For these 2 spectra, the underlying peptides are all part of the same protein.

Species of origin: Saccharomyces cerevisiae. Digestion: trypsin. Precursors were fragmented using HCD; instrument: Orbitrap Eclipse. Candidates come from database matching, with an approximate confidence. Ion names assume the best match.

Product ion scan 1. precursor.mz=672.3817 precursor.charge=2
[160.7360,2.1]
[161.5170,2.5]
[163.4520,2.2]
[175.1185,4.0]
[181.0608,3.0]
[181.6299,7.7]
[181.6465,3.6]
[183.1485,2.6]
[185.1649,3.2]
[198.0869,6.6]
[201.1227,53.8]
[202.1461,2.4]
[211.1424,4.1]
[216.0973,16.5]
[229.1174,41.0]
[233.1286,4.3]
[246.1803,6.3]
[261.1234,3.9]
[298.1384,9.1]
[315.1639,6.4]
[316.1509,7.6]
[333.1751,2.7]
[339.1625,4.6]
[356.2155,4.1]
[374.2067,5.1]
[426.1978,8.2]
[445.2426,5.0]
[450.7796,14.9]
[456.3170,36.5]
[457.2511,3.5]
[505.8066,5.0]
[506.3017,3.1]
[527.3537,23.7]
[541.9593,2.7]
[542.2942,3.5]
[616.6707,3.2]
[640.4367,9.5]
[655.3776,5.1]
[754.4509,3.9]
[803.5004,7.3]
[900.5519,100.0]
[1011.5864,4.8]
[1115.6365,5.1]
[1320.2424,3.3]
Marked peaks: {"y2 +VK": 246.1803, "y4 +PI": 456.3170, "y5 +A": 527.3537, "y6 +I": 640.4367, "y7 +Y": 803.5004, "y8 +P": 900.5519, "y8²⁺": 450.7796, "y10 +SQ": 1115.6365, "b2 +DL": 229.1174, "b3 +S": 316.1509, "y9-NH3": 1011.5864, "b3-H2O": 298.1384, "b4-H2O": 426.1978, "a2": 201.1227, "internal-PI-CO": 183.1485, "internal-SQ-H2O": 198.0869, "internal-PI": 211.1424, "internal-SQ": 216.0973, "internal-PY-CO": 233.1286, "internal-PY": 261.1234, "internal-PYI": 374.2067, "internal-PYIA": 445.2426, "internal-PYIAP": 542.2942, "internal-PYIAPI": 655.3776}
Suggested sequence: DLSQPYIAPIVK
Confidence: high
Alternative assignments: n/a

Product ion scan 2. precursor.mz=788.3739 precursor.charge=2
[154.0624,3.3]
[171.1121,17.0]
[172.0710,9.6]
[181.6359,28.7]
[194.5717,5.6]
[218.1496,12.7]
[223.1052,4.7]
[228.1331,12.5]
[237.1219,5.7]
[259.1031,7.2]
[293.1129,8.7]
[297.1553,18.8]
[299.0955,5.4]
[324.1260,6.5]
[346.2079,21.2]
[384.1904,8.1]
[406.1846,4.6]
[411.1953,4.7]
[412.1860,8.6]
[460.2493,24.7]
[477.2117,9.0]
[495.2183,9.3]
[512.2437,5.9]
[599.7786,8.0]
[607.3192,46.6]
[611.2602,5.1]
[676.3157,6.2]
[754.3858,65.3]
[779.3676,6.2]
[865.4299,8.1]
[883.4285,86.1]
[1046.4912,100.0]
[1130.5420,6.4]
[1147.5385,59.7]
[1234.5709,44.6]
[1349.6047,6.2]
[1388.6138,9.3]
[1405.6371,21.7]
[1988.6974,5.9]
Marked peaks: {"y2 +AK": 218.1496, "y4 +GA": 346.2079, "y5 +N": 460.2493, "y6 +F": 607.3192, "y7 +F": 754.3858, "y8 +E": 883.4285, "y9 +Y": 1046.4912, "y10 +T": 1147.5385, "y11 +S": 1234.5709, "y13 +GN": 1405.6371, "b2 +GL": 171.1121, "b3 +G": 228.1331, "y13-NH3": 1388.6138, "b5-H2O": 411.1953, "b5-NH3": 412.1860, "b6-H2O": 512.2437, "parent-H2O²⁺": 779.3676, "internal-GN": 172.0710, "internal-GNS": 259.1031, "internal-YE": 293.1129}
Suggested sequence: GLGNSTYEFFNGAAK
Confidence: high
Alternative assignments: n/a

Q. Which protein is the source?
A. NADPH--cytochrome P450 reductase (NCP1, P16603).

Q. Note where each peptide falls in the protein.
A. GLGNSTYEFFNGAAK (151-165), DLSQPYIAPIVK (264-275).

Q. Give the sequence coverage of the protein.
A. 27/691 residues (4%).